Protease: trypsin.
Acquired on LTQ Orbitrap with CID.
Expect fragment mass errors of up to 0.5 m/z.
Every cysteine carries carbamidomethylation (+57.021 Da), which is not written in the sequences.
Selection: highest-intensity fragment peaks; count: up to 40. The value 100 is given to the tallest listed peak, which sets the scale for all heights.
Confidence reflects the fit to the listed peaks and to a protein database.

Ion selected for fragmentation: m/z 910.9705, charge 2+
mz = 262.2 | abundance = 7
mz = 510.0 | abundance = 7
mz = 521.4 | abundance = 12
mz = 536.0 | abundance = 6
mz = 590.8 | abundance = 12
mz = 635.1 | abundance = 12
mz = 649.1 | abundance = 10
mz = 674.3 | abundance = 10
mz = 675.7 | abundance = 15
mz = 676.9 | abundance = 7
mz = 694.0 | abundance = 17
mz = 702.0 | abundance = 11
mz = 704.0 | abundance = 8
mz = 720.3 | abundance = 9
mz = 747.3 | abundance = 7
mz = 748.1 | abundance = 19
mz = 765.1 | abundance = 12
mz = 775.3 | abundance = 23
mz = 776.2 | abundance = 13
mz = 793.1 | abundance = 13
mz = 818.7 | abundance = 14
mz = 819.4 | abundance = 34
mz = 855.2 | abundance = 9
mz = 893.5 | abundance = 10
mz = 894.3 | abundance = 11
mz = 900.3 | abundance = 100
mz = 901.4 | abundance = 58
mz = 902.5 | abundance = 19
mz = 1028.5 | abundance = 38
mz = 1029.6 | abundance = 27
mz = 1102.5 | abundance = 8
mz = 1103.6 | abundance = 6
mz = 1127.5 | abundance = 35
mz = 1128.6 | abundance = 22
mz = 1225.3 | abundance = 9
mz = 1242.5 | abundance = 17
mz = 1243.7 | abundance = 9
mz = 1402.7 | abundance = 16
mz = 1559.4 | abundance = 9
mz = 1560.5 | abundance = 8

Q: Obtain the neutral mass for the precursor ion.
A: A neutral mass of 1819.926 Da follows from (m/z − 1.00728) × 2.

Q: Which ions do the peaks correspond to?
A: 262.2 -> y2, 674.3 -> y6, 900.3 -> y8, 1028.5 -> y9, 1127.5 -> y10, 1242.5 -> y11, 1402.7 -> y12, 702.0 -> y12^2, 819.4 -> y14^2, 694.0 -> b6, 793.1 -> b7, 510.0 -> b9^2, 1559.4 -> b14, 765.1 -> a7, 775.3 -> b7-H2O or y13^2, 901.4 -> y8 isotope, 1029.6 -> y9 isotope, 1128.6 -> y10 isotope, 1560.5 -> b14 isotope

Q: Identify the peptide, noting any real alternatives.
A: LASFCDVKPEAVIESR [99%]

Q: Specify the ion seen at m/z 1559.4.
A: m/z 1559.4 is assigned as b14, that is, the first 14 residues (LASFCDVKPEAVIE), charge 1+.